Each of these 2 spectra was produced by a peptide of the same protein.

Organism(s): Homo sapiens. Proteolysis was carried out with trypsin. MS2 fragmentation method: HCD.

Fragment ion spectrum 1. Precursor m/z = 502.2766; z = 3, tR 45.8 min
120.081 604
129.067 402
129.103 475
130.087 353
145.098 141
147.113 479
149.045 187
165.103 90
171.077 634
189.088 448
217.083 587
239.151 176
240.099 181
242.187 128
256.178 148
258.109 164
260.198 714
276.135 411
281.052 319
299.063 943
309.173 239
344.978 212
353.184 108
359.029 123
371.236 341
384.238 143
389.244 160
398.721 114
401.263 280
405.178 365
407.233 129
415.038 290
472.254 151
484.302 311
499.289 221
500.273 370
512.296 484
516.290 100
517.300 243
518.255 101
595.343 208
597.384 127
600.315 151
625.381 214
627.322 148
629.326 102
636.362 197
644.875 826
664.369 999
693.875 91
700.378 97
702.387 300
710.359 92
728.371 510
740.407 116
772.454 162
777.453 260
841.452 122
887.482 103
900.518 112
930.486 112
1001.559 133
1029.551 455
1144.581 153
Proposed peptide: TDVRQQLFQELK
Probability: 0.99
Annotated peaks: 147.113 -> y1 | 260.198 -> y2 | 389.244 -> y3 | 517.300 -> y4 | 664.369 -> y5 | 777.453 -> y6 | 595.343 -> y9^2 | 644.875 -> y10^2 | 702.387 -> y11^2 | 217.083 -> b2 | 472.254 -> b4 | 600.315 -> b5 | 728.371 -> b6 | 841.452 -> b7 | 129.103 -> y1-H2O | 130.087 -> y1-NH3 | 242.187 -> y2-H2O | 499.289 -> y4-H2O | 500.273 -> y4-NH3 | 636.362 -> y10-NH3^2 | 693.875 -> y11-NH3^2 | 710.359 -> b6-H2O | 189.088 -> a2 | 700.378 -> a6 | 240.099 -> QE-H2O internal | 256.178 -> VR internal | 258.109 -> QE internal | 276.135 -> FQ internal | 384.238 -> VRQ internal | 405.178 -> FQE internal | 512.296 -> VRQQ internal | 120.081 -> immonium F

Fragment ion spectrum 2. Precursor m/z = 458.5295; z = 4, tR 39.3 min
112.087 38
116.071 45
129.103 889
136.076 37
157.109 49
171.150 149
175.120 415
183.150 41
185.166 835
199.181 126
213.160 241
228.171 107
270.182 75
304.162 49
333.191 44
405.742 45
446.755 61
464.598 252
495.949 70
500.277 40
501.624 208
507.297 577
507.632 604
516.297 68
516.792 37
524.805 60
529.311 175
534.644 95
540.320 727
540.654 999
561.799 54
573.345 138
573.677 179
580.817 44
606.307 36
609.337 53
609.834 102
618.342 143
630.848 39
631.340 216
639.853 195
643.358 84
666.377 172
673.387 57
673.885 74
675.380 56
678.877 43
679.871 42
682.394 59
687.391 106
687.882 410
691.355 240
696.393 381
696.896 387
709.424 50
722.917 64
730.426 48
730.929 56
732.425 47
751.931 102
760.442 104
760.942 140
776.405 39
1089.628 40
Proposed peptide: LVVKLTERVGLYRER
Probability: 0.99
Annotated peaks: 175.120 -> y1 | 304.162 -> y2 | 446.755 -> y7^2 | 524.805 -> y8^2 | 639.853 -> y10^2 | 696.393 -> y11^2 | 464.598 -> y11^3 | 760.442 -> y12^2 | 507.297 -> y12^3 | 540.320 -> y13^3 | 573.345 -> y14^3 | 213.160 -> b2 | 157.109 -> y1-H2O | 606.307 -> y4-NH3 | 776.405 -> y6-NH3 | 516.297 -> y8-NH3^2 | 580.817 -> y9-NH3^2 | 630.848 -> y10-H2O^2 | 631.340 -> y10-NH3^2 | 687.391 -> y11-H2O^2 | 687.882 -> y11-NH3^2 | 751.931 -> y12-NH3^2 | 185.166 -> a2 | 228.171 -> VK internal | 270.182 -> VGL internal | 112.087 -> immonium R-NH3 | 136.076 -> immonium Y | 507.632 -> y12^3 iso1 | 540.654 -> y13^3 iso1 | 573.677 -> y14^3 iso1 | 696.896 -> y11^2 iso1 | 760.942 -> y12^2 iso1

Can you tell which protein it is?
Chaperone Ric-8A (RIC8A, Q9NPQ8).

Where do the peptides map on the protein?
LVVKLTERVGLYRER (140-154), TDVRQQLFQELK (176-187).

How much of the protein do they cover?
Coverage 5% (27/531 residues).